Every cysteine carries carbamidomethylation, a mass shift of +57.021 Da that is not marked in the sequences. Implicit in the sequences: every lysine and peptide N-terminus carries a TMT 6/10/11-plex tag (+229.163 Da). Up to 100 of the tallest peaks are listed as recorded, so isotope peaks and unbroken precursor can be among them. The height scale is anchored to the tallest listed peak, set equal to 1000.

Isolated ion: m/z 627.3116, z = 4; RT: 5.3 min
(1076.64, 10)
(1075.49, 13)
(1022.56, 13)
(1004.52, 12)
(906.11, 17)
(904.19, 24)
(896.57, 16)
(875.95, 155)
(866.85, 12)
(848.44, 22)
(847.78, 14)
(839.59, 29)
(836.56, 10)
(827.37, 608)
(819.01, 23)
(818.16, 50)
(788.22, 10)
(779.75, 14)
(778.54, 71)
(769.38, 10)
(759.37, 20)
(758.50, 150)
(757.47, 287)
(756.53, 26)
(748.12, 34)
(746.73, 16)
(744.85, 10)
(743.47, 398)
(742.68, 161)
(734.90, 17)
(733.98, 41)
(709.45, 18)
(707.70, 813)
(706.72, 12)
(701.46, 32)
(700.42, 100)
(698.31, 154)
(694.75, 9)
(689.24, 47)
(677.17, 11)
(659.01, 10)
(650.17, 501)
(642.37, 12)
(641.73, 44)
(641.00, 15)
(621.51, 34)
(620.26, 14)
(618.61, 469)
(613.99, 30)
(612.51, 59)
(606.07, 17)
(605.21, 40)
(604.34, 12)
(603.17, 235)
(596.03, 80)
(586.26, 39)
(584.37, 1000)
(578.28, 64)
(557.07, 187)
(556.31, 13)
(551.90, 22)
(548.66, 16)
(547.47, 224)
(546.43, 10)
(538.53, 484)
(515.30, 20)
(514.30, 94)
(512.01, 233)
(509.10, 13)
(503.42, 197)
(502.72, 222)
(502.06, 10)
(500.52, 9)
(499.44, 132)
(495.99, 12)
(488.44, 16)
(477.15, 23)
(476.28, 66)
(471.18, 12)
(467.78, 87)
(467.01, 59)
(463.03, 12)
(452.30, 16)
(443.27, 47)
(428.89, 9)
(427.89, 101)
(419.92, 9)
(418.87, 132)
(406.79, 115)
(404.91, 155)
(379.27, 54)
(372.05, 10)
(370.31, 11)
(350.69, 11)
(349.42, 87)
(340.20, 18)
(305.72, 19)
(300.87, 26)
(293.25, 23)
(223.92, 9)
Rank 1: AAAAADGPPAADGEDGQDPHSK
Match confidence: 99%
Mods: only the fixed ones
Elemental formula: C99[13C]8H166N28[15N]2O39
Backbone bonds with an ion: 15 of 21
Organism: Homo sapiens
Precursor neutral mass: 2505.217 Da
Termini: one end was not made by the enzyme
Residues the ladder does not order: A1-A3, A5-D6, G16-Q17, H20-K22
Identified fragments:
- 300.87: y3++
- 349.42: y4++
- 406.79: y5++
- 499.44: y7++
- 557.07: y8++
- 621.51: y9++
- 650.17: y10++
- 707.70: y11++
- 742.68: y12++
- 778.54: y13++
- 827.37: y14++
- 584.37: y15+++
- 904.19: y16++
- 603.17: y16+++
- 443.27: b3+
- 514.30: b4+
- 700.42: b6+
- 757.47: b7+
- 427.89: b8++
- 512.01: b10++
- 547.47: b11++
- 733.98: y12-H2O++
- 538.53: b11-H2O++
- 698.31: b14++ or y11-H2O++
- 515.30: b4+ isotope
- 701.46: b6+ isotope
- 758.50: b7+ isotope

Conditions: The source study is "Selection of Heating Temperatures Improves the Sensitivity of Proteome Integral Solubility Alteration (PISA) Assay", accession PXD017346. Sample origin: Homo sapiens. The sample: material: cell line lysate. The protease here was trypsin. Fragmentation was carried out by CID, with Orbitrap Fusion as the instrument. MS2 resolution: low (0.5 m/z tolerance).